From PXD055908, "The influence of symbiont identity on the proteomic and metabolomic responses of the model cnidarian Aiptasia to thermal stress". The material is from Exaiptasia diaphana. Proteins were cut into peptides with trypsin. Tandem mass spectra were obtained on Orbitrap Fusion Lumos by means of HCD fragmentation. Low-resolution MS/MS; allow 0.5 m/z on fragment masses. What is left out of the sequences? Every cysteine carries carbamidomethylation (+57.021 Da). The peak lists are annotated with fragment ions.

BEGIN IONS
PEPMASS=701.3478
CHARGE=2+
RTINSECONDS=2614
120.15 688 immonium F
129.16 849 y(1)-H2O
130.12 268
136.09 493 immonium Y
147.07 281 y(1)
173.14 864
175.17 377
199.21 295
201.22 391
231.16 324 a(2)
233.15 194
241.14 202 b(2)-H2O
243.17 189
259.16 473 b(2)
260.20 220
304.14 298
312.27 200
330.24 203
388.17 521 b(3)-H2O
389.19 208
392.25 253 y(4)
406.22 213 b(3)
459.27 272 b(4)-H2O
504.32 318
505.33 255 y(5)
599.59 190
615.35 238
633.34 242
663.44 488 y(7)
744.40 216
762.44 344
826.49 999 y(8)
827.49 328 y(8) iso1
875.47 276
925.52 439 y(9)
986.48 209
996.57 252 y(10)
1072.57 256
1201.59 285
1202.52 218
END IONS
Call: EEFAVYGTISSAK
Confidence in the match: confident
Other contenders: none close
Chemical formula: C63H96N14O22; Calculated monoisotopic mass: 1400.6824 Da; Bond coverage: 8 of 12; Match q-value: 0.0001; Protein: Polyadenylate-binding protein (A0A913XXZ3); Residues: 316-328